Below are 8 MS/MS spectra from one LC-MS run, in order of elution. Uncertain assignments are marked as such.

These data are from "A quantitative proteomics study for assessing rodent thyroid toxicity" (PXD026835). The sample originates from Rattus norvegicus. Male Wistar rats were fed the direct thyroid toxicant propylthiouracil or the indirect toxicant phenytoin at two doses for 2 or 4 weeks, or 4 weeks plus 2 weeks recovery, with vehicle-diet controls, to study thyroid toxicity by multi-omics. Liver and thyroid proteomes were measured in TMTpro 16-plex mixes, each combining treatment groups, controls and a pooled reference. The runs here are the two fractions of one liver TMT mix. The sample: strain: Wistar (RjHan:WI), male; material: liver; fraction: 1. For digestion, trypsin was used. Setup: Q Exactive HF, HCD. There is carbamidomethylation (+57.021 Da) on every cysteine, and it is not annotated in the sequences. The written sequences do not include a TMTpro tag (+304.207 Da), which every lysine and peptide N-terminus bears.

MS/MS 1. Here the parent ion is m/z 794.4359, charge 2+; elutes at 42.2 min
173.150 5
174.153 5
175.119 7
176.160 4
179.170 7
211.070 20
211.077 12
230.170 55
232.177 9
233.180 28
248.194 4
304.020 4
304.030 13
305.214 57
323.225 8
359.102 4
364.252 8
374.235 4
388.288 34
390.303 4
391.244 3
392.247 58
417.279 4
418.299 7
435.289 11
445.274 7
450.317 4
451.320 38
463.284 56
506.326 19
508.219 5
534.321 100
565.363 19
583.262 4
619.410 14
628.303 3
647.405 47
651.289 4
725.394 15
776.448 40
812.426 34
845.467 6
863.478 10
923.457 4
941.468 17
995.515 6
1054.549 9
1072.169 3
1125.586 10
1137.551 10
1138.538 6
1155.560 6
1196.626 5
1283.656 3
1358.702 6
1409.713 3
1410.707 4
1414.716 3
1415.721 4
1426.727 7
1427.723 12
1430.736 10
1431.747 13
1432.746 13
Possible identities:
1) SAASTDYHK - 30%
Observed mass: 1586.857 Da
Peaks accounted for: cleaved tag = 305.214, a1 = 364.252, b1 = 392.247, a2 = 435.289, b2-H2O = 445.274, y1 = 451.320, b2 = 463.284, a3 = 506.326, b3 = 534.321, y6 = 1054.549, y7 = 1125.586, b8 = 1137.551, y8 = 1196.626

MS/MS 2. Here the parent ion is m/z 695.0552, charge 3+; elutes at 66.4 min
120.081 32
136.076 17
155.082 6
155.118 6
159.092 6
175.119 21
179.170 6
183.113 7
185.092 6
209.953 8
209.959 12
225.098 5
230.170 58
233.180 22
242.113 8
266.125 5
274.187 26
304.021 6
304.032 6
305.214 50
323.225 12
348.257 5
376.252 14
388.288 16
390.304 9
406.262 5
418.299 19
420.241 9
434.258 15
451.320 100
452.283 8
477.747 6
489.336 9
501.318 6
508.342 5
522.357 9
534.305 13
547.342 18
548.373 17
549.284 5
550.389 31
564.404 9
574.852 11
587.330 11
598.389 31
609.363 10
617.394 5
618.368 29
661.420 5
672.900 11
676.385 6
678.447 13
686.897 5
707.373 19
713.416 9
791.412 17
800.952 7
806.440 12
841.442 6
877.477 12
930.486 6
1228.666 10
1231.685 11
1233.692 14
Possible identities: not identified
Observed mass: 2082.144 Da

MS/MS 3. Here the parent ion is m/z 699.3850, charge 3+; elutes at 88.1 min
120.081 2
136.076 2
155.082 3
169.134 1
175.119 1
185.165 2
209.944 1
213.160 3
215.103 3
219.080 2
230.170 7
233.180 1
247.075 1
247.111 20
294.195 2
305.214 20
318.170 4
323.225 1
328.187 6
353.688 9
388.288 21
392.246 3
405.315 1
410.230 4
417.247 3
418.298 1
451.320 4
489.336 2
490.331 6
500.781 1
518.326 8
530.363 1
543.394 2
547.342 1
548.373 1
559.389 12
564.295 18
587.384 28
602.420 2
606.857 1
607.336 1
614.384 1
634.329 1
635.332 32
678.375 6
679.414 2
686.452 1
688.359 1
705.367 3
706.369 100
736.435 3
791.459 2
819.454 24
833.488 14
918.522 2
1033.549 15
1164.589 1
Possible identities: not identified
Observed mass: 2095.133 Da

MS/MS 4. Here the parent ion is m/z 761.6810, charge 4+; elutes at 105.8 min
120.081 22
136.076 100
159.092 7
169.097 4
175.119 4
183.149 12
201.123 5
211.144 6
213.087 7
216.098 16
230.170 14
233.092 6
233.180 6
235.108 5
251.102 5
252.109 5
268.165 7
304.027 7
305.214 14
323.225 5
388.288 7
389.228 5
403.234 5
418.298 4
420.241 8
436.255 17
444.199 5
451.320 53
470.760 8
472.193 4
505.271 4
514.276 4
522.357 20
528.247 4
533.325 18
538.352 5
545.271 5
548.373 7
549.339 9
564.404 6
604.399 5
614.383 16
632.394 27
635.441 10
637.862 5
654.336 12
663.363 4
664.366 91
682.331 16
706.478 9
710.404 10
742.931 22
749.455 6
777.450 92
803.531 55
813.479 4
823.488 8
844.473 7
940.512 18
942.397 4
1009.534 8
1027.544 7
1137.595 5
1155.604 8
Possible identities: no peptide assigned
Observed mass: 3042.695 Da

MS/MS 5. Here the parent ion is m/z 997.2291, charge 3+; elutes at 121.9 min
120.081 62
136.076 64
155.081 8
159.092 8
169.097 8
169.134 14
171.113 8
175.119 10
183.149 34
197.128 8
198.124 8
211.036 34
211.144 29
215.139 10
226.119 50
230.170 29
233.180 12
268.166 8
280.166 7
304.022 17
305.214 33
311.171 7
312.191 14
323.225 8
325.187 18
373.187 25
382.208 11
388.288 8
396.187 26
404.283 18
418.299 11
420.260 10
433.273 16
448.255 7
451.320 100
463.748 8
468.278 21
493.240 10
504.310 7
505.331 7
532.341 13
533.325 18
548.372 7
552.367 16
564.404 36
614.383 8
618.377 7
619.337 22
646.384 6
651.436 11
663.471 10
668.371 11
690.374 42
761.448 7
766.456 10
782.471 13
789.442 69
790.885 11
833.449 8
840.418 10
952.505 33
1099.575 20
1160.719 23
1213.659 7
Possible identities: no reliable match
Observed mass: 2988.665 Da

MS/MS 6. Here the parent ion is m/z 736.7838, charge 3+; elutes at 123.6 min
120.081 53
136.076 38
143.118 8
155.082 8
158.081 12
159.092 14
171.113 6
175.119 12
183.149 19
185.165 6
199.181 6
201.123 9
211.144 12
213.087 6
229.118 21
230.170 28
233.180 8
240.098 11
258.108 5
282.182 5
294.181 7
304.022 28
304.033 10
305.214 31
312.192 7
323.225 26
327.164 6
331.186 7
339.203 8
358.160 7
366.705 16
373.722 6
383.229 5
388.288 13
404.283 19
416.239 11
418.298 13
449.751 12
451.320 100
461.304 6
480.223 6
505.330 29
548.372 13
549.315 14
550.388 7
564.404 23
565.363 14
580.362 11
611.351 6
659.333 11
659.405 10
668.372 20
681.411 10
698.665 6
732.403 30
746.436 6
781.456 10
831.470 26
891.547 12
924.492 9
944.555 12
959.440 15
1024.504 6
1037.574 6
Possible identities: no reliable match
Observed mass: 2207.330 Da

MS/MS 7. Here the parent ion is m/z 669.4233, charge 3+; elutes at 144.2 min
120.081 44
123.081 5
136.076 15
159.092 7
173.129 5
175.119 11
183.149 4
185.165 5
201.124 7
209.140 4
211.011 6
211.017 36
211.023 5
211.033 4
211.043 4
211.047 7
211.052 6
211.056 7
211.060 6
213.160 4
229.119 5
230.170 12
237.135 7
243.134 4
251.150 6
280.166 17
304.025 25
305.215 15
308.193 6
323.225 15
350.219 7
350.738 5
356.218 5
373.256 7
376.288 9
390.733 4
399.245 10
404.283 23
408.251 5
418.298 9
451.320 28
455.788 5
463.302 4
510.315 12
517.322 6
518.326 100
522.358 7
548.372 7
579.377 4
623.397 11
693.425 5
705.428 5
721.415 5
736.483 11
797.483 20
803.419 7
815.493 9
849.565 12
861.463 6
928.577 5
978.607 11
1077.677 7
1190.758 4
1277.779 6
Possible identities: no confident match
Observed mass: 2005.248 Da

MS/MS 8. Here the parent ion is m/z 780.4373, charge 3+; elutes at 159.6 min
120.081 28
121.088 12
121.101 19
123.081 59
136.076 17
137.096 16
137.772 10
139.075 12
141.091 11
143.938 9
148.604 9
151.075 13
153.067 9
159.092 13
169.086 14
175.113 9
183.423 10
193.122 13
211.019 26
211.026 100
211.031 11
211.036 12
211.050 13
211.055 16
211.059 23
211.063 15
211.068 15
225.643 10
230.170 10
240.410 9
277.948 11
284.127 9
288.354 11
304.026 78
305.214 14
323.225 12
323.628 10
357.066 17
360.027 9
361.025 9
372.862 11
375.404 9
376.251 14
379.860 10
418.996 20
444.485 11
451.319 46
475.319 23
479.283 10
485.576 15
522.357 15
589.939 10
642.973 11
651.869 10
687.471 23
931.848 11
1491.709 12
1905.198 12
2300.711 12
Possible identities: no confident match
Observed mass: 2338.290 Da